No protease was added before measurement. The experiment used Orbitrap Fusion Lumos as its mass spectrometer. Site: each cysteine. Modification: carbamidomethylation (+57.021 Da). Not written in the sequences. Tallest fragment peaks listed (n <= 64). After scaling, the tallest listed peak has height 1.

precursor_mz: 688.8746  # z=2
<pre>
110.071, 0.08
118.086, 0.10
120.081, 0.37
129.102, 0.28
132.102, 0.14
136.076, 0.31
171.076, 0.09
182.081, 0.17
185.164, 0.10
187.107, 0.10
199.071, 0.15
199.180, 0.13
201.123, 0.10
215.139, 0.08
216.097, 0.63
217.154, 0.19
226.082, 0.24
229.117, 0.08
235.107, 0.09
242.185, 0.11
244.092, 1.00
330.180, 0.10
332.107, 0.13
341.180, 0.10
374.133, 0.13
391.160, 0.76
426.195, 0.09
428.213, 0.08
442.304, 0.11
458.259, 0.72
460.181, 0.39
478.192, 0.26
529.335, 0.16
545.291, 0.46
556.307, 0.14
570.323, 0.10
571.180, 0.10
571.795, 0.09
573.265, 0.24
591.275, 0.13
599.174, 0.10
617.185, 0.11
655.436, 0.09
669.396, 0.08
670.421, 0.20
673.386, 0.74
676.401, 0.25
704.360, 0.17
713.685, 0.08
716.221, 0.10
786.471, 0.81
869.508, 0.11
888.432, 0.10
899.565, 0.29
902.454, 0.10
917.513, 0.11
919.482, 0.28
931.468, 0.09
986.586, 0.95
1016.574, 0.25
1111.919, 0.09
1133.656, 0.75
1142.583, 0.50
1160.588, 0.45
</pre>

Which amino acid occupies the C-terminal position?
Valine, written V.

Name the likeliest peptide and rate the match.
NEFSILKSPGSVV [confident]

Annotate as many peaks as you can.
244.092 = b2; 986.586 = y10; 786.471 = y8; 391.160 = b3; 1133.656 = y11; 673.386 = y7; 458.259 = y5; 216.097 = a2; 1142.583 = b11-H2O; 545.291 = y6; 1160.588 = b11; 460.181 = b4-H2O; 120.081 = Imm-F; 919.482 = b8; 478.192 = b4; 573.265 = b5-H2O; 226.082 = b2-H2O; 217.154 = y2; 704.360 = b6; 591.275 = b5; 374.133 = b3-NH3; 442.304 = internal-SILK; 242.185 = internal-LK; 902.454 = b8-NH3; 341.180 = internal-PGSV; 118.086 = y1; 187.107 = internal-SV; 201.123 = internal-SI; 235.107 = internal-FS; 571.795 = b11-H2O 2+

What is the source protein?
Renin receptor (ATP6AP2, O75787, Homo sapiens), residues 17 to 29.

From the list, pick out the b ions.
b2, b3, b4, b5, b6, b8 and b11.

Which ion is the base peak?
m/z 244.092: b2, the first 2 residues (NE), charge 1+.